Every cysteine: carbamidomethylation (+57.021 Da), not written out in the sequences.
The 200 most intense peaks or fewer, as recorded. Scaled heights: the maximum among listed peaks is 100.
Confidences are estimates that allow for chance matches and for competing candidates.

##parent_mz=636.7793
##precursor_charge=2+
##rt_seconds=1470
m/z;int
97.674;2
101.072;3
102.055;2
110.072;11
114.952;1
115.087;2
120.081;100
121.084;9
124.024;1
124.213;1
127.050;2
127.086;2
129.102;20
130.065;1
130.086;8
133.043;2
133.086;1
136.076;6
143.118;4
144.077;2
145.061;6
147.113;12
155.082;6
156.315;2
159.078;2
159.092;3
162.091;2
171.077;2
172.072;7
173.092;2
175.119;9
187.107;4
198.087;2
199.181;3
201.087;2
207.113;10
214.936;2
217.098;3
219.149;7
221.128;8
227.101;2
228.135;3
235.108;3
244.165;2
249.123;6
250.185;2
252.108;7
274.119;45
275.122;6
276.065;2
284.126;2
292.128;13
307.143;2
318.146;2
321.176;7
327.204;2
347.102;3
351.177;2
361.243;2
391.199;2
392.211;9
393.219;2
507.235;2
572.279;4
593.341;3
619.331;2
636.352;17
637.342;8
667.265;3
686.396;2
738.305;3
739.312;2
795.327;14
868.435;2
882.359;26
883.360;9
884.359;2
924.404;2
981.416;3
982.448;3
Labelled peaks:
| m/z | ion |
|---|---|
| 120.081 | immonium F |
| 121.084 | immonium F isotope |
| 129.102 | y1-H2O |
| 130.086 | y1-NH3 |
| 133.043 | immonium C(cam) |
| 145.061 | b1 |
| 147.113 | y1 |
| 187.107 | internal-VS |
| 274.119 | b2-H2O |
| 275.122 | b2-H2O isotope |
| 276.065 | internal-CD |
| 292.128 | b2 |
| 321.176 | y3 |
| 347.102 | internal-ACD |
| 391.199 | b3 |
| 392.211 | y4 |
| 507.235 | y5 |
| 667.265 | y6 |
| 738.305 | y7 |
| 739.312 | y7 isotope |
| 795.327 | y8 |
| 882.359 | y9 |
| 883.360 | y9 isotope |
| 884.359 | y9 2nd isotope |
| 981.416 | y10 |
Putative peptide: (carb)-TFVSGACDASSK
Confidence: 0.99
Mods: carbamylation on the N-terminus | Formula: C51H81N15O21S | Calculated monoisotopic mass: 1271.5452 Da | Intensity explained: 62% | Bonds covered: 10 of 11 | Residues whose order the peaks leave open: none

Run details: organism=Homo sapiens. Experimental condition: material: lung tissue; clinical group: lung squamous cell carcinoma tumor; method: label-free LC-MS/MS, Q Exactive, basic reversed-phase fractionation; fraction: bRPLC fraction 02. Proteins were proteolysed with trypsin. Fragmented using HCD.